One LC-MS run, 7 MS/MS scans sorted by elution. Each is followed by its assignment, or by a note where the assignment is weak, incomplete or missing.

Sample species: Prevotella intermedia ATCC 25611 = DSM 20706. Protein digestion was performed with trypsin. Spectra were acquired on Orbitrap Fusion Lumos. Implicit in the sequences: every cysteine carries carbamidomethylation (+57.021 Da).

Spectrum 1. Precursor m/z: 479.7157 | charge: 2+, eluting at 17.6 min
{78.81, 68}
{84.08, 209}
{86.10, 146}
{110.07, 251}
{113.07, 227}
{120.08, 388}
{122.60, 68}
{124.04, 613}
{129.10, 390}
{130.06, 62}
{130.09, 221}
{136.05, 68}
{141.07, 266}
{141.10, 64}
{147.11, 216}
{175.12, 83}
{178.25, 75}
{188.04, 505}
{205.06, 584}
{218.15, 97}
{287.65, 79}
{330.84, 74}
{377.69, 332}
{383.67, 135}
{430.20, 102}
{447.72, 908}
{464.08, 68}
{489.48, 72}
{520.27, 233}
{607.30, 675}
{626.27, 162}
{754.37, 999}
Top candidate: GM[+15.9949]FSGCRK
P(correct): 99%
Explained intensity: 64%
Observed mass: 957.417 Da
Order not fixed by the main ion series: G1-M2, G5-R7
Explained peaks: [(84.08, "K-NH3 immonium"), (120.08, "F immonium"), (129.10, "y1-H2O+"), (130.09, "y1-NH3+"), (141.07, "b2-CH4SO+"), (147.11, "y1+"), (205.06, "b2+"), (377.69, "y6++"), (447.72, "prec-CH4SO++"), (520.27, "y4+"), (607.30, "y5+"), (754.37, "y6+")]

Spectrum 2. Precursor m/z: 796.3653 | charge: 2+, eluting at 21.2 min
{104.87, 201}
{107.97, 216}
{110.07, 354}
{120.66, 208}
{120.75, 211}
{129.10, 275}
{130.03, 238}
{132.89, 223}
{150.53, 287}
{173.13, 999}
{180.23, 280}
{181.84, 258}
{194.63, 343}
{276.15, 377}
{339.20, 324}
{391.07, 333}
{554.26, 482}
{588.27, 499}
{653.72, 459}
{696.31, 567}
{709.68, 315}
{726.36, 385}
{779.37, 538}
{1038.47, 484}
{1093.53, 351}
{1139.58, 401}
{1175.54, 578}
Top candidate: SISEHFDKNEEEK
P(correct): 90%
Explained intensity: 45%
Observed mass: 1590.716 Da
Order not fixed by the main ion series: S1-I2, S3-E4, F6-E11, E12-K13
Explained peaks: [(110.07, "H immonium"), (129.10, "y1-H2O+"), (173.13, "a2+"), (276.15, "y2+"), (554.26, "b5+"), (588.27, "y9++"), (696.31, "y11++"), (1038.47, "y8+"), (1175.54, "y9+")]

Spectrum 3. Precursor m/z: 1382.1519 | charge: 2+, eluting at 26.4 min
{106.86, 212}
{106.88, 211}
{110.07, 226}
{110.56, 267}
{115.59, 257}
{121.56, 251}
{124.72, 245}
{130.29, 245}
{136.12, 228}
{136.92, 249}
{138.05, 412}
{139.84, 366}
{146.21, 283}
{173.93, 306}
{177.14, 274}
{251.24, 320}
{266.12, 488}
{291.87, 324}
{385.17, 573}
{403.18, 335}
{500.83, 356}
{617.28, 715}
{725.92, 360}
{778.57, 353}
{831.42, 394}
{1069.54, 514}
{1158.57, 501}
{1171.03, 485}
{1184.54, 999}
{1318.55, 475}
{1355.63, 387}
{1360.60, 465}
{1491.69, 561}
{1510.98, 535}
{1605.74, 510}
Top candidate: HQHVDNNTVINHAVGNCTSNQLYK
P(correct): 90%
Explained intensity: 39%
Observed mass: 2762.289 Da
Order not fixed by the main ion series: H1-Q2, V4-D5, N6-I10, H12-V14, G15-Q21, L22-K24
Explained peaks: [(110.07, "H immonium"), (266.12, "b2+"), (385.17, "b3-H2O+"), (403.18, "b3+"), (617.28, "b5+"), (1158.57, "b10+"), (1171.03, "b21++"), (1184.54, "y10+"), (1491.69, "y13+"), (1605.74, "y14+")]

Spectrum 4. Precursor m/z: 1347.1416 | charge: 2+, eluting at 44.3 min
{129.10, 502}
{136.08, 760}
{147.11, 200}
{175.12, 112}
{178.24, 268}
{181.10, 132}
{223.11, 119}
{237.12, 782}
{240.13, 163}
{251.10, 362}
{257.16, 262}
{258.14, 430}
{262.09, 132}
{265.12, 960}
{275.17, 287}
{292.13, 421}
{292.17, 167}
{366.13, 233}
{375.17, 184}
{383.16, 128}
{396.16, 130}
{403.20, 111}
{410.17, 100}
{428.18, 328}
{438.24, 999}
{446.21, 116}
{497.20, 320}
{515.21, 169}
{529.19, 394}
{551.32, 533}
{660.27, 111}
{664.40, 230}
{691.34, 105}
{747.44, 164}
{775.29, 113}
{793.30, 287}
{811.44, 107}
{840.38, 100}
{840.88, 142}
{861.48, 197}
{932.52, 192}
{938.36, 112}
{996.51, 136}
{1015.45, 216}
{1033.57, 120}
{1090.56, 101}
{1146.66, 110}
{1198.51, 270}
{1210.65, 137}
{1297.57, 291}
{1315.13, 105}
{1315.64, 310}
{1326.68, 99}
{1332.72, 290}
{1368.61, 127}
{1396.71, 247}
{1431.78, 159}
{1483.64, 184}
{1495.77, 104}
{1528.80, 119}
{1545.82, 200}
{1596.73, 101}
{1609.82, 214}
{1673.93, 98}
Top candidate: TYYSYDYKNVADLTANM[+15.9949]IIYQK
P(correct): 99%
Explained intensity: 86%
Observed mass: 2692.269 Da
Order not fixed by the main ion series: T1-Y2, Y5-D6, Y7-K8, A15-N16
Explained peaks: [(129.10, "y1-H2O+"), (136.08, "Y immonium"), (147.11, "y1+"), (223.11, "int YS-CO"), (237.12, "a2+"), (251.10, "int YS"), (257.16, "y2-H2O+"), (258.14, "y2-NH3+"), (262.09, "int NM[+15.9949]"), (265.12, "b2+"), (275.17, "y2+"), (292.13, "int YQ"), (292.17, "int YK"), (366.13, "int SYD"), (375.17, "int NM[+15.9949]I"), (410.17, "b3-H2O+"), (428.18, "b3+"), (438.24, "y3+"), (446.21, "int ANM[+15.9949]I"), (497.20, "b4-H2O+"), (515.21, "b4+"), (529.19, "int YSYD"), (551.32, "y4+"), (660.27, "b5-H2O+"), (664.40, "y5+"), (747.44, "y6-CH4SO+"), (775.29, "b6-H2O+"), (793.30, "b6+"), (811.44, "y6+"), (840.38, "b14-H2O++"), (840.88, "b14-NH3++"), (861.48, "y7-CH4SO+"), (932.52, "y8-CH4SO+"), (938.36, "b7-H2O+"), (996.51, "y8+"), (1015.45, "b17++"), (1033.57, "y9-CH4SO+"), (1146.66, "y10-CH4SO+"), (1198.51, "b9+"), (1210.65, "y10+"), (1297.57, "b10+"), (1332.72, "y12-CH4SO+"), (1368.61, "b11+"), (1396.71, "y12+"), (1431.78, "y13-CH4SO+"), (1483.64, "b12+"), (1495.77, "y13+"), (1596.73, "b13+"), (1609.82, "y14+"), (1673.93, "y15-CH4SO+")]

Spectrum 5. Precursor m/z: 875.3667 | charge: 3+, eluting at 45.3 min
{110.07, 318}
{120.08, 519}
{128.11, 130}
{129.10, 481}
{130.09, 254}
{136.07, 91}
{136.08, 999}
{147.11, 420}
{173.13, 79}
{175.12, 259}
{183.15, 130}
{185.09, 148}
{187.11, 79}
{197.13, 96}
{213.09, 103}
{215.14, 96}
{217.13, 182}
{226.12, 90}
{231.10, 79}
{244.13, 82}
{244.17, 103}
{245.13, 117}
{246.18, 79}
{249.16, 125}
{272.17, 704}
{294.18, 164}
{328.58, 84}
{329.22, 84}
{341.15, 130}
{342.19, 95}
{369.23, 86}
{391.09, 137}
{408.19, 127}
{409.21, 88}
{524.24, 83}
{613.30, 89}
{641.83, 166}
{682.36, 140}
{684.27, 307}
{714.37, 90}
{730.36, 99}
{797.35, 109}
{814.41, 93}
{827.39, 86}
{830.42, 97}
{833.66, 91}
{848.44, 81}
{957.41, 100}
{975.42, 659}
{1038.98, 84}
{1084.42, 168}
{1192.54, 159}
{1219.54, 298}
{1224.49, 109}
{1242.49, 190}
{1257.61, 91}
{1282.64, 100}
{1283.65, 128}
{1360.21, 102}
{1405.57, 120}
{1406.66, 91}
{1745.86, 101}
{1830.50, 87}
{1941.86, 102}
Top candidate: IDRNETMDPFYGTGDDICDDFK
P(correct): 90%
Explained intensity: 53%
From protein: Hemin-binding protein (CUB97_01420, A0A2M8M762)
Species: Prevotella intermedia
Observed mass: 2623.078 Da
Order not fixed by the main ion series: I1-D8, P9-F10, G12-T13, G14-D16
Explained peaks: [(120.08, "F immonium"), (129.10, "y1-H2O+"), (130.09, "y1-NH3+"), (136.08, "Y immonium"), (147.11, "y1+"), (185.09, "int DP-CO"), (213.09, "int DP"), (217.13, "int PF-CO"), (231.10, "int ET"), (245.13, "int PF"), (294.18, "y2+"), (391.09, "int CDD"), (409.21, "y3+"), (524.24, "y4+"), (684.27, "y5+"), (797.35, "y6+"), (957.41, "b8-H2O+"), (975.42, "b8+"), (1084.42, "y9+"), (1219.54, "b10+"), (1224.49, "y11-H2O+"), (1242.49, "y11+"), (1405.57, "y12+")]

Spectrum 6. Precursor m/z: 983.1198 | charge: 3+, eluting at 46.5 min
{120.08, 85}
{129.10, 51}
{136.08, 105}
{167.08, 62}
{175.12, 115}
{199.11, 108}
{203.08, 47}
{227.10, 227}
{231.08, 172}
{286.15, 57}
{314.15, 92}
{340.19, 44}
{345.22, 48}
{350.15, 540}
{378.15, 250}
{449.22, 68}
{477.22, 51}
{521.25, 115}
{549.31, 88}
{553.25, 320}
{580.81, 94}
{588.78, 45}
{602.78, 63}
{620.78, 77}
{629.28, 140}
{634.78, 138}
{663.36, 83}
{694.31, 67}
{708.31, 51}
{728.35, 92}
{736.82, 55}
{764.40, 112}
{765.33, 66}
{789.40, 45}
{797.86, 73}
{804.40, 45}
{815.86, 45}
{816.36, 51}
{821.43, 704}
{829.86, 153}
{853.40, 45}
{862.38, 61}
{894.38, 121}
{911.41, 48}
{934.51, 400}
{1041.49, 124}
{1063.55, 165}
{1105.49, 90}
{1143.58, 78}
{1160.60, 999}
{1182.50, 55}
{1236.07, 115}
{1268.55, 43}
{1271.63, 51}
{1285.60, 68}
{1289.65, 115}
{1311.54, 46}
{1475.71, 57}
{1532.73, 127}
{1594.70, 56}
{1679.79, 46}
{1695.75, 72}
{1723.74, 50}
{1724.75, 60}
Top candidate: M[+15.9949]GFVGYRYDYFGGEEPEIGTNGFGLR
P(correct): 99%
Explained intensity: 64%
From protein: Uncharacterized protein (CTM46_05540, A0A2D3LK63)
Species: Prevotella intermedia
Observed mass: 2946.338 Da
Order not fixed by the main ion series: M1-D9, G22-F23, G24-L25
Explained peaks: [(120.08, "F immonium"), (136.08, "Y immonium"), (175.12, "y1+"), (199.11, "int EP-CO"), (227.10, "int EP"), (340.19, "int PEI"), (345.22, "y3+"), (549.31, "y5+"), (553.25, "b9++"), (580.81, "y11++"), (634.78, "b10++"), (663.36, "y6+"), (708.31, "b11++"), (736.82, "b12++"), (764.40, "y7+"), (765.33, "b13++"), (804.40, "y8-NH3+"), (821.43, "y8+"), (829.86, "b14++"), (894.38, "b15++"), (934.51, "y9+"), (1063.55, "y10+"), (1105.49, "b9+"), (1143.58, "y11-NH3+"), (1160.60, "y11+"), (1268.55, "b10+"), (1271.63, "y12-H2O+"), (1289.65, "y12+"), (1475.71, "y14+"), (1532.73, "y15+"), (1594.70, "b14-CH4SO+"), (1679.79, "y16+"), (1723.74, "b15-CH4SO+"), (1724.75, "b15-CH4SO+ M+1")]

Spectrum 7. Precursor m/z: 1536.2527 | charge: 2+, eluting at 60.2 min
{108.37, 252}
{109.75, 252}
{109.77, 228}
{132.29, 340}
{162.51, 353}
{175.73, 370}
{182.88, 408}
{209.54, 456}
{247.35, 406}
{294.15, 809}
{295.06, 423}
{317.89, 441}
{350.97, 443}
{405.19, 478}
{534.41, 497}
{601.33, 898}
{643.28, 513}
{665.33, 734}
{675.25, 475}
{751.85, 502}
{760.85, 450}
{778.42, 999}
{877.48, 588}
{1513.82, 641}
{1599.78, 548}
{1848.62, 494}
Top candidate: GNNFEVLEDDITFTIDGNTVVLNGTVM[+15.9949]K
P(correct): 60%
Also possible: anything else, 40%
Observed mass: 3070.491 Da
Explained peaks: [(294.15, "y2+"), (601.33, "y6-CH4SO+"), (643.28, "b6-H2O+"), (665.33, "y6+"), (778.42, "y7+"), (877.48, "y8+"), (1513.82, "y15-CH4SO+")]